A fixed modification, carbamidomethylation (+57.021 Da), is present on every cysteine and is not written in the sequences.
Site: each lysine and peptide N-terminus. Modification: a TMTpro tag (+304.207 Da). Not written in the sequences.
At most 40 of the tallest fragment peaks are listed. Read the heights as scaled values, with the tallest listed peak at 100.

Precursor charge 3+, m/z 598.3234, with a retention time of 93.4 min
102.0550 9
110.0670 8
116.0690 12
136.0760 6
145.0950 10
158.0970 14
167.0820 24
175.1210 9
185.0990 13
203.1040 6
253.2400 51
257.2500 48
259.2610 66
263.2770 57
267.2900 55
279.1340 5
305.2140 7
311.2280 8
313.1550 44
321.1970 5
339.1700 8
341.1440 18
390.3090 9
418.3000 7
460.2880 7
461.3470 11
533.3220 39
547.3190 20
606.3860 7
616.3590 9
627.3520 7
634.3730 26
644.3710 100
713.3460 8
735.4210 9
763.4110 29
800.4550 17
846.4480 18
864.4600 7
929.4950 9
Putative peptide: LDTETEGVPSTAIR
ID confidence: 0.99
Also possible: nothing close
PTMs: only the fixed ones
Molecular formula: C70[13C]7H130N18[15N]2O28
Mass error: -3.1 ppm
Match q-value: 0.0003
Taxon: Cricetulus griseus
Precursor neutral mass: 1791.948 Da
Peaks accounted for:
102.0550 9 Imm-E
110.0670 8 n/a
116.0690 12 n/a
136.0760 6 n/a
145.0950 10 n/a
158.0970 14 n/a
167.0820 24 n/a
175.1210 9 y1
185.0990 13 n/a
203.1040 6 n/a
253.2400 51 n/a
257.2500 48 n/a
259.2610 66 n/a
263.2770 57 n/a
267.2900 55 n/a
279.1340 5 n/a
305.2140 7 intact tag
311.2280 8 n/a
313.1550 44 n/a
321.1970 5 n/a
339.1700 8 n/a
341.1440 18 n/a
390.3090 9 a1
418.3000 7 b1
460.2880 7 y4
461.3470 11 n/a
533.3220 39 b2
547.3190 20 y5
606.3860 7 a3
616.3590 9 b3-H2O
627.3520 7 y6-NH3
634.3730 26 b3
644.3710 100 y6
713.3460 8 n/a
735.4210 9 a4
763.4110 29 b4
800.4550 17 y8
846.4480 18 b5-H2O
864.4600 7 b5
929.4950 9 y9

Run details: Sampled organism(s): Cricetulus griseus. Sample conditions: run type: fraction series; strain: CHO-K1 GS; material: cells; extract: tryptic peptides, high pH reversed-phase fraction; fraction: fraction 1. Proteins were digested with trypsin. Data were collected on timsTOF Pro.